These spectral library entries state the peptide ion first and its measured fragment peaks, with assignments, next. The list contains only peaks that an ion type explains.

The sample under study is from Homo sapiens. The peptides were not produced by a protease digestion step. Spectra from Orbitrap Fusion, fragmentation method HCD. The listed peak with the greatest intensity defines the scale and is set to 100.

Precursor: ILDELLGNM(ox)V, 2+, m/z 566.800
```text
84.044 : 7.2 (imm E-18)
86.096 : 100.0 (imm L/I)
87.055 : 5.0 (imm N)
102.055 : 3.5 (imm E)
118.086 : 7.1 (y1)
172.072 : 4.7 (internal GN)
199.181 : 35.0 (a2)
201.123 : 12.1 (y2-64)
217.082 : 3.5 (internal DE-28)
227.176 : 20.9 (b2)
229.118 : 8.2 (internal LD)
243.134 : 5.6 (internal EL)
245.077 : 14.4 (internal DE)
262.086 : 4.2 (internal NM(ox))
265.122 : 19.2 (y2)
319.107 : 14.1 (internal GNM(ox))
342.202 : 9.1 (b3)
358.161 : 21.9 (internal LDE)
379.165 : 6.7 (y3)
418.176 : 5.7 (y4-18)
419.160 : 9.6 (y4-17)
432.192 : 4.5 (internal LGNM(ox))
436.186 : 47.6 (y4)
443.250 : 4.4 (a4)
453.235 : 3.4 (b4-18)
471.245 : 25.8 (b4)
532.244 : 3.7 (y5-17)
534.800 : 5.0 (p-64^2+)
549.271 : 23.6 (y5)
556.332 : 4.8 (a5)
557.795 : 6.8 (p-18^2+)
558.290 : 10.7 (p-17^2+)
584.329 : 35.0 (b5)
662.353 : 6.0 (y6)
669.417 : 3.4 (a6)
679.403 : 3.5 (b6-18)
697.413 : 45.6 (b6)
754.431 : 4.5 (b7)
842.425 : 4.0 (y8-64)
851.449 : 4.3 (b8-17)
868.475 : 8.3 (b8)
906.429 : 5.0 (y8)
1015.512 : 11.6 (b9)
```
Confidence in the match: 0.99

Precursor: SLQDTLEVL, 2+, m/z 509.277
```text
84.044 : 9.9 (imm E-18)
86.096 : 100.0 (imm L/I)
101.071 : 12.7 (imm Q)
102.055 : 11.9 (imm E)
132.102 : 86.7 (y1)
173.128 : 47.9 (a2)
183.113 : 4.4 (b2-18)
187.144 : 4.9 (internal TL-28)
199.071 : 3.1 (internal DT-18)
201.123 : 21.4 (b2)
215.139 : 6.2 (internal TL)
217.082 : 3.8 (internal DT)
229.118 : 3.2 (internal EV)
231.170 : 38.2 (y2)
242.150 : 3.4 (internal LQ)
243.134 : 7.0 (internal LE)
244.093 : 10.5 (internal QD)
312.156 : 8.5 (b3-17)
327.130 : 10.0 (internal QDT-18)
329.182 : 6.1 (b3)
330.166 : 3.5 (internal DTL)
342.202 : 3.9 (y3-18)
344.182 : 3.2 (internal TLE)
345.141 : 5.6 (internal QDT)
357.177 : 2.8 (internal LQD)
360.213 : 5.0 (y3)
444.208 : 4.3 (b4)
458.225 : 2.8 (internal LQDT)
459.209 : 4.4 (internal DTLE)
473.297 : 3.3 (y4)
500.272 : 4.6 (p-18^2+)
527.247 : 7.3 (b5-18)
545.257 : 12.7 (b5)
640.331 : 11.0 (b6-18)
658.341 : 12.3 (b6)
759.389 : 2.7 (a7)
769.373 : 18.6 (b7-18)
787.384 : 57.5 (b7)
868.442 : 13.9 (b8-18)
886.452 : 39.7 (b8)
```
Confidence in the match: 0.98

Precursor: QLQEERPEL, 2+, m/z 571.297
```text
84.044 : 18.8 (imm E-18)
86.096 : 17.0 (imm L/I)
101.071 : 20.3 (a1)
102.055 : 2.2 (imm E)
112.087 : 3.9 (imm R-17)
132.102 : 4.5 (y1)
199.108 : 5.0 (internal PE-28)
214.155 : 18.8 (a2)
224.140 : 12.3 (b2-18)
225.124 : 8.9 (b2-17)
227.103 : 9.3 (internal PE)
242.150 : 9.6 (b2)
243.134 : 2.8 (y2-18)
258.109 : 4.2 (internal QE)
286.151 : 2.6 (internal ER)
340.187 : 2.2 (y3-18)
352.198 : 3.5 (b3-18)
353.182 : 14.2 (b3-17)
358.198 : 15.0 (y3)
370.209 : 2.2 (b3)
384.188 : 2.4 (b6-17^2+)
415.194 : 2.9 (internal EER)
441.720 : 8.4 (y7-18^2+)
450.726 : 3.7 (y7^2+)
482.225 : 3.7 (b4-17)
505.749 : 8.0 (b8^2+)
512.248 : 2.7 (internal EERP)
514.299 : 19.4 (y4)
543.253 : 2.4 (internal QEER)
562.292 : 100.0 (p-18^2+)
611.267 : 2.6 (b5-17)
625.330 : 3.0 (y5-18)
643.341 : 25.9 (y5)
754.373 : 6.3 (y6-18)
767.369 : 9.3 (b6-17)
772.384 : 39.7 (y6)
784.395 : 3.1 (b6)
882.431 : 6.4 (y7-18)
883.417 : 15.6 (y7-17)
900.442 : 46.9 (y7)
993.464 : 5.2 (b8-17)
1013.527 : 4.4 (y8)
```
Confidence in the match: 0.99

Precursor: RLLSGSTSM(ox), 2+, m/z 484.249
```text
86.096 : 15.0 (imm L/I)
166.053 : 100.0 (y1)
189.087 : 16.2 (y2-64)
235.075 : 9.9 (y2-18)
253.085 : 48.1 (y2)
253.166 : 8.9 (b2-17)
270.192 : 4.1 (b2)
354.133 : 6.4 (y3)
355.283 : 4.0 (a3)
383.277 : 15.2 (b3)
392.718 : 6.5 (b8-18^2+)
452.246 : 4.3 (p-64^2+)
470.308 : 9.7 (b4)
475.243 : 22.9 (p-18^2+)
499.336 : 4.1 (a5)
527.330 : 9.9 (b5)
585.219 : 6.6 (y6)
586.368 : 7.5 (a6)
614.363 : 18.5 (b6)
687.414 : 20.4 (a7)
697.398 : 16.3 (b7-18)
715.409 : 48.1 (b7)
774.449 : 20.3 (a8)
784.433 : 14.1 (b8-18)
802.442 : 57.0 (b8)
```
Confidence in the match: 0.99

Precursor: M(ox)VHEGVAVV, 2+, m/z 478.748
```text
84.044 : 2.1 (imm E-18)
110.071 : 17.7 (imm H)
118.086 : 44.9 (y1)
143.118 : 3.7 (internal VA-28)
171.113 : 2.9 (internal VA)
217.155 : 12.8 (y2)
249.098 : 2.3 (internal HE-18)
267.110 : 4.7 (internal HE)
306.121 : 3.5 (internal HEG-18)
320.172 : 2.9 (b3-64)
324.132 : 2.6 (internal HEG)
366.159 : 2.0 (b3-18)
370.675 : 7.5 (b7^2+)
384.172 : 7.9 (b3)
420.210 : 32.0 (b8^2+)
423.201 : 3.6 (internal VHEG)
506.238 : 4.1 (b5-64)
513.215 : 5.0 (b4)
570.236 : 10.2 (b5)
605.309 : 4.5 (b6-64)
641.310 : 7.0 (a6)
669.305 : 24.0 (b6)
676.344 : 8.6 (b7-64)
712.346 : 4.2 (a7)
740.342 : 100.0 (b7)
775.412 : 3.2 (b8-64)
811.416 : 2.6 (a8)
839.411 : 52.0 (b8)
```
Confidence in the match: 0.99